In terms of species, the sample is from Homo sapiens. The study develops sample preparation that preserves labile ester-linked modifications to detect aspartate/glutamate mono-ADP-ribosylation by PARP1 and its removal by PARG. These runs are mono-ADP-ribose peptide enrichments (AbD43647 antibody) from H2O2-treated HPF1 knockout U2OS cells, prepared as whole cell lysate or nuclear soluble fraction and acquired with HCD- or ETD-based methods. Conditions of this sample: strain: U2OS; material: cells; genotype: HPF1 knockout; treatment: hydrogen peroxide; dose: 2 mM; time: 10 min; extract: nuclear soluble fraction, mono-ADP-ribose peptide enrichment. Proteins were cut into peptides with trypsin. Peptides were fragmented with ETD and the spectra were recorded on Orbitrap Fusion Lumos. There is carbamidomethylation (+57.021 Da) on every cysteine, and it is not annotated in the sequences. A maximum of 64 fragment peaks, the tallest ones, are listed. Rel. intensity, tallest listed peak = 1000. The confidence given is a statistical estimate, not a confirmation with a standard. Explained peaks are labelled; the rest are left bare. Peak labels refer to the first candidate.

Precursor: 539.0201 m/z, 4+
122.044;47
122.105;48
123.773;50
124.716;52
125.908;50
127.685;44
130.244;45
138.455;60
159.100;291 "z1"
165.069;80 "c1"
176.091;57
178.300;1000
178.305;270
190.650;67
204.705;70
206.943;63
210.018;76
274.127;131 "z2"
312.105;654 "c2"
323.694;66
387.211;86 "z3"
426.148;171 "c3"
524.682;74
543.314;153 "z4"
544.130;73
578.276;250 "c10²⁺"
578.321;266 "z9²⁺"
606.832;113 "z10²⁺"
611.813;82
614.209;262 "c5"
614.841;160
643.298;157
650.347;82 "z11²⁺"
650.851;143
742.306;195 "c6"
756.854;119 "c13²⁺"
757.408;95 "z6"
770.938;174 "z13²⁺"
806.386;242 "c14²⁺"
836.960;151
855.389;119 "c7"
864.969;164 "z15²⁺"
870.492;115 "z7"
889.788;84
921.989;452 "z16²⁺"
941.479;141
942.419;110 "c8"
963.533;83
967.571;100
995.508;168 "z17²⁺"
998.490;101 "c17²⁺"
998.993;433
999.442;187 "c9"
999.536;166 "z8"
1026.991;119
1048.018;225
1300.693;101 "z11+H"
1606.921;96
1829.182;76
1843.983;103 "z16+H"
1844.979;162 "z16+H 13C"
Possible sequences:
1. M[Oxidation]M[Oxidation]NGMKLSGREIDVRIDR, 0.99
Modifications: oxidation on M1 and oxidation on M2
Theoretical neutral mass: 2152.0551 Da
Precursor mass error: -1.8 ppm
Intensity explained: 55%
Bond coverage: 16 of 17
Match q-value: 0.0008
Organism: Homo sapiens
Neutral mass: 2152.051 Da
Order not shown by the fragments: G4-M5